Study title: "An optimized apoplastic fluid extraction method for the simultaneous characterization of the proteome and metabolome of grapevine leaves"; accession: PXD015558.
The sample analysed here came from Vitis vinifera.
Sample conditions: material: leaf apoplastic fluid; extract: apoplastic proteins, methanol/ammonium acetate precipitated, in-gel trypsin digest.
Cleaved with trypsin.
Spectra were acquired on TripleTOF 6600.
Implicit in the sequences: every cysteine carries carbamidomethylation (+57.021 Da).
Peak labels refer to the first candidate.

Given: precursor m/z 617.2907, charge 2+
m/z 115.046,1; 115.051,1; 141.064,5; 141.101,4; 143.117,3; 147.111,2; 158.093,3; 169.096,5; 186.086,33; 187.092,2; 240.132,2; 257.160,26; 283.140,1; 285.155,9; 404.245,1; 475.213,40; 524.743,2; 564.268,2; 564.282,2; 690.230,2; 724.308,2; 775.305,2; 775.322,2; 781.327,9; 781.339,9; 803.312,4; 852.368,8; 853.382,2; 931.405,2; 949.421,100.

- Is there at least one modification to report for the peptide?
  Negative.

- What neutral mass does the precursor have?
  M = (m/z − 1.00728) × 2 = 1232.567 Da.

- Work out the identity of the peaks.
  y1 +K	147.111
y4 +SGI	404.245
y5 +C	564.282
y6 +C	724.308
y7 +G	781.339
y8 +A	852.368
y9 +P	949.421
y9++	475.213
y10++ +V	524.743
b2 +GG	115.051
b3 +A	186.086
b4 +V	285.155
y9-H2O	931.405
a3	158.093
a4	257.160
PA-CO internal	141.101
PA internal	169.096
b3 M+1	187.092
y8 M+1	853.382

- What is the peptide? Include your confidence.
  GGAVPAGCCSGIK, probability 99%

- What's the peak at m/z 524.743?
  m/z 524.743: y10++, the last 10 residues (VPAGCCSGIK), charge 2+.